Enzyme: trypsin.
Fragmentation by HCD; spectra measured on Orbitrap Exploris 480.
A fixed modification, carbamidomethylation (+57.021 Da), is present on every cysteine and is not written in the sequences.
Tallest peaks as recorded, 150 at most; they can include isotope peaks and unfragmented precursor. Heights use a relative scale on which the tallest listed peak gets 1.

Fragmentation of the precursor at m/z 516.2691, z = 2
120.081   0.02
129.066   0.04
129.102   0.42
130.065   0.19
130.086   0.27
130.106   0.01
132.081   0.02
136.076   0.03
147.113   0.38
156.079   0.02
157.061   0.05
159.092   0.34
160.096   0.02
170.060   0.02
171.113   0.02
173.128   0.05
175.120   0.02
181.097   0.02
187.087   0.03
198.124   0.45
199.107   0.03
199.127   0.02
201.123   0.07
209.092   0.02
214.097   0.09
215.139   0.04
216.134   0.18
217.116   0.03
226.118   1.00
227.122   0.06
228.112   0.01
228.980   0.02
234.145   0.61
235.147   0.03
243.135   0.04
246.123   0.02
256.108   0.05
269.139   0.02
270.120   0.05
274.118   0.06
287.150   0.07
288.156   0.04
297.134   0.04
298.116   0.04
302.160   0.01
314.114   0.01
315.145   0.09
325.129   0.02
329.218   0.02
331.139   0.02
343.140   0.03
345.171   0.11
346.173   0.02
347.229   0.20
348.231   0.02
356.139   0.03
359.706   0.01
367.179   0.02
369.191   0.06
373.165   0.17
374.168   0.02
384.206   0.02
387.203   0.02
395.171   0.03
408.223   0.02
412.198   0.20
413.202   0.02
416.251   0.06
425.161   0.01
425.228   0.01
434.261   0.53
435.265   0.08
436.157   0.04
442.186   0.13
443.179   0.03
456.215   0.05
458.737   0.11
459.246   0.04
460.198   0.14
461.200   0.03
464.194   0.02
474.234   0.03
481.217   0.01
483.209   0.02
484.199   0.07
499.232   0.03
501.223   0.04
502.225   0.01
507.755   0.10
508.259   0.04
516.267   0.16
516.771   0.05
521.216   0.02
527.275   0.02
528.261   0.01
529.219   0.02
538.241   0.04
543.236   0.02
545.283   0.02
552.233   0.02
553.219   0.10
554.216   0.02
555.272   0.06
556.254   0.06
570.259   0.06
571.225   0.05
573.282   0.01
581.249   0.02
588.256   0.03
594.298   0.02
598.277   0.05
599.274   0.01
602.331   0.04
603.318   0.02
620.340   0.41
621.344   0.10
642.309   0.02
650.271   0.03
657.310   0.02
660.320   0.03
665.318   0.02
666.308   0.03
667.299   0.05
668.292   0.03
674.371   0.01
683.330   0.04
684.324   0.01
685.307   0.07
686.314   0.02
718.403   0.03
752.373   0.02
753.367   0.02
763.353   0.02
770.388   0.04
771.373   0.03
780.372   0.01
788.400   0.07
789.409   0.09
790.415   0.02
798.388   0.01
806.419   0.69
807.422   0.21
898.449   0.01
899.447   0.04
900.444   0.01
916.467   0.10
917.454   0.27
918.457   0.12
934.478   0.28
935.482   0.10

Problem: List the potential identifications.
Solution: PQWWSLSK (firm, 99%)

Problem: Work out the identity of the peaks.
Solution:
129.10  y1-H2O
130.09  y1-NH3
130.11  y1-H2O iso1
147.11  y1
159.09  immonium W
160.10  immonium W iso1
173.13  internal-SL-CO
198.12  a2
199.13  a2 iso1
201.12  internal-SL
209.09  b2-NH3
216.13  y2-H2O
217.12  y2-NH3
226.12  b2
227.12  b2 iso1
234.15  y2
235.15  y2 iso1
246.12  internal-WS-CO
256.11  internal-WS-H2O
274.12  internal-WS
287.15  internal-QW-CO
288.16  internal-SLS
302.16  y5-NH3 2+
315.15  internal-QW
329.22  y3-H2O
345.17  internal-WW-CO
346.17  internal-WW-CO iso1
347.23  y3
348.23  y3 iso1
369.19  internal-WSL-H2O
373.17  internal-WW
374.17  internal-WW iso1
384.21  a3
387.20  internal-WSL
395.17  b3-NH3
412.20  b3
413.20  b3 iso1
416.25  y4-H2O
434.26  y4
435.27  y4 iso1
442.19  internal-WWS-H2O
458.74  y7-H2O 2+
460.20  internal-WWS
461.20  internal-WWS iso1
474.23  internal-WSLS
501.22  internal-QWW
502.23  internal-QWW iso1
507.76  prec-NH3 2+
508.26  prec-NH3 2+ iso1
516.27  prec 2+
516.77  prec 2+ iso1
573.28  internal-WWSL
581.25  b4-NH3
588.26  internal-QWWS
598.28  b4
602.33  y5-H2O
603.32  y5-NH3
620.34  y5
621.34  y5 iso1
657.31  a5
667.30  b5-H2O
685.31  b5
686.31  b5 iso1
798.39  b6
806.42  y6
807.42  y6 iso1
916.47  y7-H2O
917.45  y7-NH3
918.46  y7-NH3 iso1
934.48  y7
935.48  y7 iso1

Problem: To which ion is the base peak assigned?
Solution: m/z 226.118 is identified as b2, representing the first 2 residues (PQ), charge 1+.

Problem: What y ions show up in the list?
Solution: y1, y2, y3, y4, y5, y6 and y7.

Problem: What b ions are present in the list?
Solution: b2, b3, b4, b5 and b6.

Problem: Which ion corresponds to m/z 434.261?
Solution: The peak at m/z 434.261 is assigned to y4, which represents the last 4 residues (SLSK), charge 1+.